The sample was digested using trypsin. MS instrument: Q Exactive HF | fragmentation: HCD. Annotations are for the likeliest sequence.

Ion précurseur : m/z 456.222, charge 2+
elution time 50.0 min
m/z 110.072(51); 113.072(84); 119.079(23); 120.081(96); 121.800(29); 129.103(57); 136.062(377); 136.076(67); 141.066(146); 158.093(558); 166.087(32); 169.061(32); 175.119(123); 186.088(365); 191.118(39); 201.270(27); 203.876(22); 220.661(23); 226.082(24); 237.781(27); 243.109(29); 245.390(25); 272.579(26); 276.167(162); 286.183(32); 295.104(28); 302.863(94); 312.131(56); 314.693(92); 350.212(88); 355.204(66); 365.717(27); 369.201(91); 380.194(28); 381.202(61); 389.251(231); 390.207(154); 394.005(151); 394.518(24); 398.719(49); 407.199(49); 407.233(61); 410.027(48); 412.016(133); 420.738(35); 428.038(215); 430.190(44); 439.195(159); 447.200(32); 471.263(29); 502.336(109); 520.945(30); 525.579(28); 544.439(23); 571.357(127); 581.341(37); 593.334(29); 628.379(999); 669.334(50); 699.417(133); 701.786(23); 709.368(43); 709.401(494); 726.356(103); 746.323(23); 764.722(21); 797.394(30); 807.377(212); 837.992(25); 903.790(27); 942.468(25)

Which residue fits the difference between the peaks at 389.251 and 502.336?
Measured gap 113.085 versus residue mass 113.084: a match to leucine or isoleucine (L/I).

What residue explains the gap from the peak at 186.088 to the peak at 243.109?
Taking the difference yields 57.021, in agreement with glycine (G), residue mass 57.021.

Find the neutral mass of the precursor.
910.429 Da, i.e. (m/z − 1.00728) × 2.

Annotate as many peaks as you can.
a2: 158.093
b2-17: 169.061
y1: 175.119
b2: 186.088
b3-17: 226.082
b3: 243.109
y2: 276.167
y5-98(2+): 286.183
b4-98: 312.131
y6-98(2+): 314.693
y7-98(2+): 350.212
y3: 389.251
prec-98(2+): 407.233
y4: 502.336
y5-98: 571.357
y6-98: 628.379
y5: 669.334
y7-98: 699.417
y6: 726.356
y7: 797.394

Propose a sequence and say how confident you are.
1) NAGS(ph)LLTR - near certain